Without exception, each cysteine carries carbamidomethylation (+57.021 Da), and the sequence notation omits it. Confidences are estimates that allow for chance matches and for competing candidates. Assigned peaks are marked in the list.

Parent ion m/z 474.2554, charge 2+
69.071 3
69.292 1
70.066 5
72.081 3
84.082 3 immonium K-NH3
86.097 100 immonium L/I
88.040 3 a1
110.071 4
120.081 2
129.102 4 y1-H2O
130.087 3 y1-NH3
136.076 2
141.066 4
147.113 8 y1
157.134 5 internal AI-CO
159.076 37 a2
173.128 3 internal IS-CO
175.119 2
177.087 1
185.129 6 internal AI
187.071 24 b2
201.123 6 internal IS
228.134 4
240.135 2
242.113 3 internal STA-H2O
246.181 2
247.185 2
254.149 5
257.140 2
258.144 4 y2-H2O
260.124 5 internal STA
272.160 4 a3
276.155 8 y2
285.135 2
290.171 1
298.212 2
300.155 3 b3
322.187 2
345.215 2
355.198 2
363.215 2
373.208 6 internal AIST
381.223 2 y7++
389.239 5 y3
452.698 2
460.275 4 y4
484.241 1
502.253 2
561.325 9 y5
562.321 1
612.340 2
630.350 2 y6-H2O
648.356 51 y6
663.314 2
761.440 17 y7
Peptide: DAISTALEK (confident, 99%)
Modified residues: none
Calculated mass: 946.4971 Da
Precursor error: -0.9 ppm
Matched intensity: 83%
Cleavages seen: 7 of 8
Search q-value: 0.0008
Measured neutral mass: 946.496 Da

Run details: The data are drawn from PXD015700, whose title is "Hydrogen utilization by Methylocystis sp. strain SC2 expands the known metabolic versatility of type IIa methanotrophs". Organism: Methylocystis hydrogenophila. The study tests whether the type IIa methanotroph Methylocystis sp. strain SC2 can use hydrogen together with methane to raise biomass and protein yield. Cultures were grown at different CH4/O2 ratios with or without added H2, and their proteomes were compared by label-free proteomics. Sample details: strain: SC2; material: cells. The enzyme used for digestion was trypsin. For these measurements the instrument was Q Exactive.